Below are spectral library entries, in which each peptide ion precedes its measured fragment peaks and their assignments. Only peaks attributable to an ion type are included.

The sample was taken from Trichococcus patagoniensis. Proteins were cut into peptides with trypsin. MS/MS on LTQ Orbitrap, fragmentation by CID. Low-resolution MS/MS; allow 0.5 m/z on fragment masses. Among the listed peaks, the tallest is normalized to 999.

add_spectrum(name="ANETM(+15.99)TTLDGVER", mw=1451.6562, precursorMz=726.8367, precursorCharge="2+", peakList=[(297.02, 51, "b3-H2O"), (304.09, 121, "y2"), (314.97, 53, "b3"), (415.95, 66, "b4"), (460.31, 306, "y4"), (575.26, 161, "y5"), (576.14, 34, "y5 13C"), (646.21, 35, "b6-H2O"), (688.15, 369, "y6"), (717.87, 999, "p-H2O 2+"), (789.33, 79, "y7"), (860.16, 113, "b8-H2O"), (890.35, 163, "y8"), (975.26, 89, "b9-H2O"), (993.12, 272, "b9"), (1037.42, 455, "y9"), (1132.42, 64, "b11-NH3"), (1138.32, 421, "y10"), (1149.20, 356, "b11"), (1278.46, 80, "b12")])
Confidence: 99%